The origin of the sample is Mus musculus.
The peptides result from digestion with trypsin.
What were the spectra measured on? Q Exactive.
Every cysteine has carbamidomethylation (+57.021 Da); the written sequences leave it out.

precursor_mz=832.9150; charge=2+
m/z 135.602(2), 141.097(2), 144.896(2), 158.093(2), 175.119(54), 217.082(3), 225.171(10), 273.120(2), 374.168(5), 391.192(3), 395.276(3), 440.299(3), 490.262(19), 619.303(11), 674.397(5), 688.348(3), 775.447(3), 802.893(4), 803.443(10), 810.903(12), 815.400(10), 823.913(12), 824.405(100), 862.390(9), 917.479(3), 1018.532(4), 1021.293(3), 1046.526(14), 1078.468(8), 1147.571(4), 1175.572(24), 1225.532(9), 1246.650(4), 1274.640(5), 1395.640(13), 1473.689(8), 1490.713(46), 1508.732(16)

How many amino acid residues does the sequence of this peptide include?
It has 14 residues.

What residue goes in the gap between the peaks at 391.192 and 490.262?
The peaks are 99.070 apart, matching valine (V) with residue mass 99.068.

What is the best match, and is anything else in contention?
RIGIFSENEEVTDR
Chance of being right: 0.99
Other candidates: none

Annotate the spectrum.
158.093 -> y1-NH3, 175.119 -> y1, 217.082 -> internal-SE, 273.120 -> y2-NH3, 374.168 -> y3-NH3, 391.192 -> y3, 440.299 -> b4, 490.262 -> y4, 619.303 -> y5, 674.397 -> b6, 688.348 -> b12^2, 775.447 -> a7, 803.443 -> b7, 823.913 -> p-H2O^2, 824.405 -> p-NH3^2, 862.390 -> y7, 917.479 -> b8, 1018.532 -> a9, 1046.526 -> b9, 1078.468 -> y9, 1147.571 -> a10, 1175.572 -> b10, 1225.532 -> y10, 1246.650 -> a11, 1274.640 -> b11, 1395.640 -> y12, 1473.689 -> b13-NH3, 1490.713 -> b13, 1508.732 -> y13

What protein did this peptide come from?
Sarcoplasmic/endoplasmic reticulum calcium ATPase 1 (Atp2a1, Q8R429), residues 638 to 651.

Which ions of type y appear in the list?
y1, y3, y4, y5, y7, y9, y10, y12 and y13.

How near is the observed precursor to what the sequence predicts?
The theoretical m/z is 832.9156, which gives an error of -0.7 ppm.